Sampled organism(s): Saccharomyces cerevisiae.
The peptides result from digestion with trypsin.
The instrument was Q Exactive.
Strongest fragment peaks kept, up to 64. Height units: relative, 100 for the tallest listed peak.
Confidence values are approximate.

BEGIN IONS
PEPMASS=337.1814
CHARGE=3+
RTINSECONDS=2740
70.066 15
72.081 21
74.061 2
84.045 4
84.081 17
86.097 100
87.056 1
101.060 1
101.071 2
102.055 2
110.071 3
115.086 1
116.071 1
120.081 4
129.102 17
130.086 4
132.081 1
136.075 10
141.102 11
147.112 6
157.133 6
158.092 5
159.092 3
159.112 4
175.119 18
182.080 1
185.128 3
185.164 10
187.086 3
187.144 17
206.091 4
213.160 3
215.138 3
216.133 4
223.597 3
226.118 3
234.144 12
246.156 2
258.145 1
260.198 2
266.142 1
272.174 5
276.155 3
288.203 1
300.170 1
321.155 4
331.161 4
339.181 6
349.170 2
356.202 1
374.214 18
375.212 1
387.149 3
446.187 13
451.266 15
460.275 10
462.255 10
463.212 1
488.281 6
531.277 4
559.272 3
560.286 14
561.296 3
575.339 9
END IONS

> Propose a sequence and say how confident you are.
SKDDIIYR
Probability: 95%
Competing matches: none in contention

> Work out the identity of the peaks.
84.081	Imm-K-NH3
86.097	Imm-L/I
136.075	Imm-Y
158.092	y(1)-NH3
175.119	y(1)
216.133	b(2)
223.597	b(4)²⁺
321.155	y(2)-NH3
331.161	b(3)
446.187	b(4)
451.266	y(3)
531.277	a(5)
559.272	b(5)

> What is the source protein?
S-methylmethionine permease 1 (MMP1, Q12372), residues 464 to 471.

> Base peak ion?
m/z 86.097: Imm-L/I, the immonium ion of leucine or isoleucine.